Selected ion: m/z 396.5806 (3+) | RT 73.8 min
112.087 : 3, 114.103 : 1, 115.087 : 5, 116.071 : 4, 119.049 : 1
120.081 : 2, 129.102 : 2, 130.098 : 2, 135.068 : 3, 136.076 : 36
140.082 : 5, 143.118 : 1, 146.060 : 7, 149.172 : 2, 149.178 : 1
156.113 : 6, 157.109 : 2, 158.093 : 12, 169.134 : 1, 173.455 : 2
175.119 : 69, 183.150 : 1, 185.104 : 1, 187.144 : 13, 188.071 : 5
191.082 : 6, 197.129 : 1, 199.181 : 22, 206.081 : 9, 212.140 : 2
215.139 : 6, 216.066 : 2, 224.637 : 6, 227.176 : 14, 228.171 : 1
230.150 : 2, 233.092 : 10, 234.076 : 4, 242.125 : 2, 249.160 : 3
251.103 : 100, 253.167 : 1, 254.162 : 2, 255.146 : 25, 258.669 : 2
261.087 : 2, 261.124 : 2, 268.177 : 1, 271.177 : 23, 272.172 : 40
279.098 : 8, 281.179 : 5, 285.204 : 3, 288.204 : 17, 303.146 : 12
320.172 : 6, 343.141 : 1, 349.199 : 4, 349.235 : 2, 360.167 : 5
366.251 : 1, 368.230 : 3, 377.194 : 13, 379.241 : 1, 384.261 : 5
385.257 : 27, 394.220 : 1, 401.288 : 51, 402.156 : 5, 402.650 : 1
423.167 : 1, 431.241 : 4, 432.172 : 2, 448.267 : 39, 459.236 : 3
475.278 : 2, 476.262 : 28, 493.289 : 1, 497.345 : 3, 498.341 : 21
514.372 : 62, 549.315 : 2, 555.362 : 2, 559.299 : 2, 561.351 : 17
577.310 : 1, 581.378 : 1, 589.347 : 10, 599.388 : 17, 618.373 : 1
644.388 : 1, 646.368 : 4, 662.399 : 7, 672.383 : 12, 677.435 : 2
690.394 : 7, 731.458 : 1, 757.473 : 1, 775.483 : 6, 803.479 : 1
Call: YRGVITIIPR, 0.99
Modified residues: none
Chemical formula: C55H94N16O13
Precursor error: +1.1 ppm
Intensity explained: 47%
Bond coverage: 8 of 9
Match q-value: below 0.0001
Protein: SpoIID/LytB domain protein (HMPREF0397_1364, D5RDS9)
Location: 391-400
Measured neutral mass: 1186.720 Da
Order not fixed by the main ion series: Y1-R2
Labelled peaks: [(175.119, "y1"), (272.172, "y2"), (385.257, "y3"), (498.341, "y4"), (599.388, "y5"), (320.172, "b2"), (377.194, "b3"), (476.262, "b4"), (589.347, "b5"), (690.394, "b6"), (803.479, "b7"), (157.109, "y1-H2O"), (158.093, "y1-NH3"), (254.162, "y2-H2O"), (255.146, "y2-NH3"), (368.230, "y3-NH3"), (581.378, "y5-H2O"), (303.146, "b2-NH3"), (360.167, "b3-NH3"), (459.236, "b4-NH3"), (672.383, "b6-H2O"), (349.199, "a3"), (448.267, "a4"), (561.351, "a5"), (662.399, "a6"), (775.483, "a7"), (112.087, "imm. R-NH3"), (136.076, "imm. Y")]

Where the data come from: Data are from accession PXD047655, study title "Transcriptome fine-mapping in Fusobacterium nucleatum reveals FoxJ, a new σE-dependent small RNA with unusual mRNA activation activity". Taxonomy: Fusobacterium nucleatum subsp. nucleatum ATCC 23726. Experimental condition: strain: ATCC 23726; material: cells; genome: NZ_CP028109.1. Digestion enzyme: trypsin. The fragmentation method was HCD, and the measurements were made on Orbitrap Fusion.